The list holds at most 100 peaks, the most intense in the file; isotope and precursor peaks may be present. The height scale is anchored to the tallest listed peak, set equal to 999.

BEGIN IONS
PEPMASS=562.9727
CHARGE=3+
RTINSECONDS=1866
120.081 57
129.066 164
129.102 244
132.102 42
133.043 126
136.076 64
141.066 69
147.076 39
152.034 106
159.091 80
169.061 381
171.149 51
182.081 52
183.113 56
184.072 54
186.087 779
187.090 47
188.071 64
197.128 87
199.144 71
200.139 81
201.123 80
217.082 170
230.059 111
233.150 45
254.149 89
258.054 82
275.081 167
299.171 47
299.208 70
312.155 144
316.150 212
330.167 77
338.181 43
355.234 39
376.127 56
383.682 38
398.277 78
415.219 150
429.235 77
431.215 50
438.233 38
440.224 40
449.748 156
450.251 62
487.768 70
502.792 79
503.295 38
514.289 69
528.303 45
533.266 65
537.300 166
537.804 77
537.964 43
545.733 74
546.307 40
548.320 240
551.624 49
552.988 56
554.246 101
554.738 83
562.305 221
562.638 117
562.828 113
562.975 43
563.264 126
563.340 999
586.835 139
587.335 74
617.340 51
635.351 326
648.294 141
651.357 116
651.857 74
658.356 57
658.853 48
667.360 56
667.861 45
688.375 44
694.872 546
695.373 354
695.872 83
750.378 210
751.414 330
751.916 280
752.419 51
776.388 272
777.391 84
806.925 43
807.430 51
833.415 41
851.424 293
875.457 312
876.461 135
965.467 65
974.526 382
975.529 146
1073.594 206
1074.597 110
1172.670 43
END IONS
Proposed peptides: {"GQISEVVVVKDRETQ": 0.99}
Share of listed intensity explained: 54%
Backbone bonds with an ion: 11 of 14
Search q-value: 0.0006
Protein: Cold-inducible RNA-binding protein (CIRBP, Q14011)
Organism: Homo sapiens
Measured neutral mass: 1685.896 Da
Fragment annotation:
186.09 b(2)
694.87 y(12) 2+
974.53 y(8)
169.06 b(2)-NH3
695.37 y(12) 2+ iso1
751.41 y(13) 2+
875.46 y(7)
751.92 y(13) 2+ iso1
776.39 y(6)
316.15 int(SEV)
1073.59 y(9)
217.08 int(SE)
537.30 y(9) 2+
129.07 y(1)-H2O
415.22 int(SEVV)
975.53 y(8) iso1
312.16 int(ISE-H2O)
648.29 y(5)
586.84 y(10) 2+
876.46 y(7) iso1
651.36 y(11) 2+
1074.60 y(9) iso1
777.39 y(6) iso1
695.87 y(12) 2+ iso2
201.12 int(IS)
330.17 int(ISE)
429.24 int(ISEV)
537.80 y(9) 2+ iso1
587.34 y(10) 2+ iso1
651.86 y(11) 2+ iso1
199.14 int(VV)
487.77 y(8) 2+
533.27 y(4)
183.11 int(IS-H2O)
171.15 int(VV-CO)
807.43 y(14)-NH3 2+ iso1
752.42 y(13) 2+ iso2
187.09 b(2) iso1
299.17 b(3)
1172.67 y(10)
562.98 precursor 3+
806.93 y(14)-NH3 2+
147.08 y(1)
438.23 y(7) 2+

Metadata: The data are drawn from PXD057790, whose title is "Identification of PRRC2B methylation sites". Sample species: Homo sapiens. Conditions of this sample: strain: HEK 293T; extract: chymotrypsin digest. Peptides were produced with chymotrypsin as the protease. Spectra were acquired by HCD fragmentation; the instrument was Q Exactive.